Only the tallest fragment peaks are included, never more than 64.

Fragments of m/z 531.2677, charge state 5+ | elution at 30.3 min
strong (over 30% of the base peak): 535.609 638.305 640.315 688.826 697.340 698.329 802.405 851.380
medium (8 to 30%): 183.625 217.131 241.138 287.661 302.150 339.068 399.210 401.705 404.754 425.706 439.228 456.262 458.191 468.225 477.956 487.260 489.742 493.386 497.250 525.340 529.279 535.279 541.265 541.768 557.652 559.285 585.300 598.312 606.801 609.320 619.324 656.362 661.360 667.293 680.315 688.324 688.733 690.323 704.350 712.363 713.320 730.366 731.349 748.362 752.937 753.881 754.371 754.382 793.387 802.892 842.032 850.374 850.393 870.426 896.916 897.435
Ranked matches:
* EKQAQYLGMPINGPFKPDHYRY (90%)
PTMs: none | Mass error: +2.5 ppm | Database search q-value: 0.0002 | Neutral mass: 2651.302 Da
Labelled peaks: 640.315 y10 2+ | 697.340 y11 2+ | 802.405 y13 2+ | 638.305 y4 | 688.826 y11-NH3 2+ | 535.279 y13 3+ | 850.393 y6 | 489.742 y7 2+ | 754.382 y12 2+ M+1 | 753.881 y12 2+ | 748.362 b6 | 585.300 b5 | 439.228 b4-H2O | 302.150 internal GPF | 399.210 internal LGMP | 688.324 y11-H2O 2+

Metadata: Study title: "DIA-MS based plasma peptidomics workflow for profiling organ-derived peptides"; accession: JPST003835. In terms of species, the sample is from Mus musculus. The sample: material: liver; extract: endogenous peptide extract. A protease was not used on the sample before the peptides were measured. The mass spectrometer was timsTOF HT.